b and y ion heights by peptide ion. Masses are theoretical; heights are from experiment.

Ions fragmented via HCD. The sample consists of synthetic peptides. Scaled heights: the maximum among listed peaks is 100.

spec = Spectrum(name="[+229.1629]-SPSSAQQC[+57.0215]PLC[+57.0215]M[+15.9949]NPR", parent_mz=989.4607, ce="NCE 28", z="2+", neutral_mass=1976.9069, moz=[175.119, 272.172, 317.202, 386.215, 501.287, 588.319, 659.356, 693.281, 787.415, 831.363, 903.418, 915.473, 1063.448, 1075.504, 1191.507, 1285.641, 1319.565, 1390.602, 1445.672, 1661.719, 1706.750], y=[4, 26, 100, 10, 10, 11, 17, 8, 17, 61, 23, 42, 11, 22, 5, 4, 4, 3, 2, 8, 1], ann=["y(1)+", "y(2)+", "b(1)+", "y(3)+", "b(3)+", "b(4)+", "b(5)+", "y(5)+", "b(6)+", "y(14)++", "y(7)+", "b(7)+", "y(8)+", "b(8)+", "y(9)+", "b(10)+", "y(10)+", "y(11)+", "b(11)+", "y(14)+", "b(13)+"])

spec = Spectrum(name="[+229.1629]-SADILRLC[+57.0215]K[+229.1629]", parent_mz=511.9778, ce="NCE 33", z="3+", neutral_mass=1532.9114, moz=[268.657, 317.202, 325.199, 376.276, 388.239, 403.249, 443.271, 459.791, 499.813, 503.266, 516.333, 536.306, 573.847, 579.829, 609.366, 616.350, 649.390, 729.434], y=[2, 3, 2, 9, 2, 2, 10, 2, 1, 58, 100, 18, 2, 2, 4, 18, 14, 3], ann=["y(2)++", "b(1)+", "y(3)++", "y(1)+", "b(2)+", "y(4)++", "b(6)++", "y(5)++", "b(7)++", "b(3)+", "y(6)++", "y(2)+", "y(7)++", "b(8)++", "y(8)++", "b(4)+", "y(3)+", "b(5)+"])

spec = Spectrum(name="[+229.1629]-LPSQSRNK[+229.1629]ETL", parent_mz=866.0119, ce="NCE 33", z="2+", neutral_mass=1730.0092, moz=[343.254, 694.888, 749.941, 800.465, 1388.770], y=[100, 50, 38, 12, 75], ann=["b(1)+", "y(10)++", "b(9)++", "b(10)++", "y(10)+"])

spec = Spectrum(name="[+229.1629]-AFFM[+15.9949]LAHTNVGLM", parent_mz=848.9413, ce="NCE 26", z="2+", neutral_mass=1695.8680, moz=[301.207, 419.232, 448.276, 532.283, 533.275, 582.807, 595.344, 634.323, 639.829, 689.363, 717.874, 771.382, 774.416, 842.419, 855.464, 926.501, 1063.560, 1164.607, 1547.824], y=[4, 3, 3, 9, 4, 19, 3, 6, 50, 100, 73, 9, 98, 2, 6, 14, 7, 3, 2], ann=["b(1)+", "y(4)+", "b(2)+", "b(7)++", "y(5)+", "b(8)++", "b(3)+", "y(6)+", "b(9)++", "b(10)++", "b(11)++", "y(7)+", "b(12)++", "y(8)+", "b(5)+", "b(6)+", "b(7)+", "b(8)+", "b(12)+"])

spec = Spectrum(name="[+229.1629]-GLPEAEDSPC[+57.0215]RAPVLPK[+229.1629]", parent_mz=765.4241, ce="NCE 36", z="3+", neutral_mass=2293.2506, moz=[287.192, 376.276, 391.771, 400.276, 473.328, 505.340, 586.413, 626.371, 633.881, 677.397, 697.408, 721.351, 734.911, 756.869, 782.534, 799.432, 826.451, 834.951, 853.571, 854.930, 911.472, 941.478, 947.998, 1004.540, 1028.510, 1353.787], y=[12, 6, 1, 28, 42, 1, 7, 10, 5, 100, 5, 10, 9, 5, 15, 1, 5, 7, 5, 9, 9, 39, 30, 2, 8, 1], ann=["b(1)+", "y(1)+", "y(5)++", "b(2)+", "y(2)+", "y(7)++", "y(3)+", "b(4)+", "y(9)++", "y(10)++", "b(5)+", "b(11)++", "y(11)++", "b(12)++", "y(5)+", "y(12)++", "b(6)+", "y(13)++", "y(6)+", "b(14)++", "b(15)++", "b(7)+", "y(15)++", "y(16)++", "b(8)+", "y(10)+"])

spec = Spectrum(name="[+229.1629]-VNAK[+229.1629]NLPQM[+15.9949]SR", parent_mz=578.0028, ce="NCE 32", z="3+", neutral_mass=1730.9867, moz=[175.119, 493.313, 549.855, 662.411], y=[20, 20, 100, 20], ann=["y(1)+", "b(5)++", "b(6)++", "b(8)++"])

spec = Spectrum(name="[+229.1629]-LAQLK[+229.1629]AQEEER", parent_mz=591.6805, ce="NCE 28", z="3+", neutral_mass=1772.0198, moz=[175.119, 304.162, 343.254, 414.291, 433.204, 506.850, 542.368, 559.804, 562.247, 606.397, 616.346, 670.919, 680.375, 715.894, 735.440, 761.342, 799.961], y=[51, 100, 11, 6, 11, 26, 19, 4, 2, 21, 5, 22, 4, 13, 59, 4, 24], ann=["y(1)+", "y(2)+", "b(1)+", "b(2)+", "y(3)+", "b(5)++", "b(6)++", "y(7)++", "y(4)+", "b(7)++", "y(8)++", "b(8)++", "y(9)++", "y(10)++", "b(9)++", "y(6)+", "b(10)++"])

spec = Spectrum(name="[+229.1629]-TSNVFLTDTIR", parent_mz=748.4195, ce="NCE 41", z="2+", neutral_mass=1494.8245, moz=[175.119, 288.203, 331.218, 389.251, 418.250, 532.293, 605.325, 631.361, 718.409, 778.430, 865.478, 891.514, 964.546, 992.561, 1078.589, 1107.588, 1165.621, 1208.636], y=[90, 15, 24, 100, 18, 72, 7, 81, 8, 56, 11, 14, 6, 3, 4, 13, 10, 1], ann=["y(1)+", "y(2)+", "b(1)+", "y(3)+", "b(2)+", "b(3)+", "y(5)+", "b(4)+", "y(6)+", "b(5)+", "y(7)+", "b(6)+", "y(8)+", "b(7)+", "y(9)+", "b(8)+", "y(10)+", "b(9)+"])

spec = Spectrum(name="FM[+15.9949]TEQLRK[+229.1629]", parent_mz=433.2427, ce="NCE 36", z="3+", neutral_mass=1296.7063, moz=[266.692, 295.111, 323.234, 376.276, 387.263, 451.785, 502.309, 575.826], y=[3, 3, 5, 34, 24, 32, 100, 14], ann=["y(2)++", "b(2)+", "y(3)++", "y(1)+", "y(4)++", "y(5)++", "y(6)++", "y(7)++"])

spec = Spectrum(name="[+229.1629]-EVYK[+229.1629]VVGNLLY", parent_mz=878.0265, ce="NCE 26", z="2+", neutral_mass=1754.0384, moz=[359.213, 458.281, 539.339, 588.873, 617.384, 621.345, 674.405, 678.382, 730.948, 787.490, 978.602, 1077.671, 1134.708, 1176.739, 1233.761, 1297.772, 1347.804, 1396.840], y=[3, 2, 4, 15, 3, 1, 19, 1, 63, 100, 2, 4, 2, 4, 1, 2, 2, 3], ann=["b(1)+", "b(2)+", "b(5)++", "b(6)++", "b(7)++", "b(3)+", "b(8)++", "y(6)+", "b(9)++", "b(10)++", "b(4)+", "b(5)+", "y(8)+", "b(6)+", "b(7)+", "y(9)+", "b(8)+", "y(10)+"])

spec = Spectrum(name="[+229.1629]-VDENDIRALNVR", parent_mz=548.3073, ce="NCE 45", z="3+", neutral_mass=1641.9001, moz=[175.119, 274.187, 329.239, 364.730, 388.230, 421.272, 444.266, 478.785, 501.314, 535.807, 536.285, 571.804, 572.352, 573.308, 600.328, 628.346, 657.842, 685.367, 687.351, 802.378, 915.462], y=[82, 10, 27, 9, 15, 100, 69, 2, 22, 4, 12, 4, 68, 27, 8, 3, 3, 3, 22, 69, 4], ann=["y(1)+", "y(2)+", "b(1)+", "y(6)++", "y(3)+", "y(7)++", "b(2)+", "y(8)++", "y(4)+", "y(9)++", "b(7)++", "b(8)++", "y(5)+", "b(3)+", "y(10)++", "b(9)++", "y(11)++", "b(10)++", "b(4)+", "b(5)+", "b(6)+"])